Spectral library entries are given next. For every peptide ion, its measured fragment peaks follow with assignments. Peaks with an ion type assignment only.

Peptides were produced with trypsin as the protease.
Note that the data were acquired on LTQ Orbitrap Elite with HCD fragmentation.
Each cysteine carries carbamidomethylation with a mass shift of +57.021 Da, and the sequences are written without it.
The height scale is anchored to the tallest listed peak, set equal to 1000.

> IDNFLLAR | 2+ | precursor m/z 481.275
m/z=120.081 | relInt=392 | ion=immonium F
m/z=175.118 | relInt=186 | ion=y1+
m/z=201.123 | relInt=220 | ion=a2+
m/z=229.117 | relInt=217 | ion=b2+
m/z=246.154 | relInt=120 | ion=y2+
m/z=343.159 | relInt=112 | ion=b3+
m/z=359.238 | relInt=294 | ion=y3+
m/z=472.329 | relInt=354 | ion=y4+
m/z=490.231 | relInt=62 | ion=b4+
m/z=619.391 | relInt=248 | ion=y5+
m/z=733.433 | relInt=738 | ion=y6+
m/z=831.438 | relInt=182 | ion=y7-NH3+
m/z=848.461 | relInt=1000 | ion=y7+
Confidence: 0.99